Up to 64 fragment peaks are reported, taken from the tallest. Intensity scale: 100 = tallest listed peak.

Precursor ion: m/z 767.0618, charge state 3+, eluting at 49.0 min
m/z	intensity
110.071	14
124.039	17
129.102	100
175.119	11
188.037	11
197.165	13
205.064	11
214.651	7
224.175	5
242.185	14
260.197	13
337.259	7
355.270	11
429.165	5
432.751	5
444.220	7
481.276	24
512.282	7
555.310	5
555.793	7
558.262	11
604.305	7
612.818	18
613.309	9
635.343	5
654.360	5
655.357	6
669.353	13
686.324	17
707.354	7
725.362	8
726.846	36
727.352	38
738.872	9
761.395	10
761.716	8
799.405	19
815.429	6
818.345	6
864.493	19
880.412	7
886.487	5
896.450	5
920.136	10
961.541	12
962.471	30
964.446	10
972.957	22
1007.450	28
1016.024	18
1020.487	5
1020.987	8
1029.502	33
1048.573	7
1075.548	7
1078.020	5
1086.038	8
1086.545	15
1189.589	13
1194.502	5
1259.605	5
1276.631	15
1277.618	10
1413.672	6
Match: KLISVDTEHSNIYLQNGPDR
Posterior probability: 99%
Modifications: none
Molecular formula: C99H159N29O34
Measured neutral mass: 2298.164 Da
Ion assignments:
110.071	14	imm(H)
124.039	17	?
129.102	100	?
175.119	11	y1
188.037	11	?
197.165	13	?
205.064	11	?
214.651	7	?
224.175	5	b2-H2O
242.185	14	b2
260.197	13	?
337.259	7	b3-H2O
355.270	11	b3
429.165	5	?
432.751	5	?
444.220	7	y4
481.276	24	?
512.282	7	b9++
555.310	5	?
555.793	7	b10++
558.262	11	y5
604.305	7	b11-NH3++
612.818	18	b11++
613.309	9	?
635.343	5	?
654.360	5	?
655.357	6	?
669.353	13	b12++
686.324	17	y6
707.354	7	y12++
725.362	8	?
726.846	36	?
727.352	38	?
738.872	9	?
761.395	10	parent-NH3+++
761.716	8	?
799.405	19	y7
815.429	6	?
818.345	6	?
864.493	19	?
880.412	7	?
886.487	5	b8
896.450	5	?
920.136	10	?
961.541	12	?
962.471	30	y8
964.446	10	y17-NH3++
972.957	22	y17++
1007.450	28	?
1016.024	18	?
1020.487	5	y18-H2O++
1020.987	8	y18-NH3++
1029.502	33	y18++
1048.573	7	?
1075.548	7	y9
1078.020	5	?
1086.038	8	y19++
1086.545	15	y19++ isotope
1189.589	13	y10
1194.502	5	?
1259.605	5	y11-NH3
1276.631	15	y11
1277.618	10	?
1413.672	6	y12

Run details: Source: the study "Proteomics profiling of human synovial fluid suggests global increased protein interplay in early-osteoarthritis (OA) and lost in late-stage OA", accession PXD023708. The analysed material came from Homo sapiens. Recorded for this sample: material: synovial fluid; clinical group: knee osteoarthritis. Enzyme: trypsin. MS2 spectra: HCD, acquired on Q Exactive HF-X.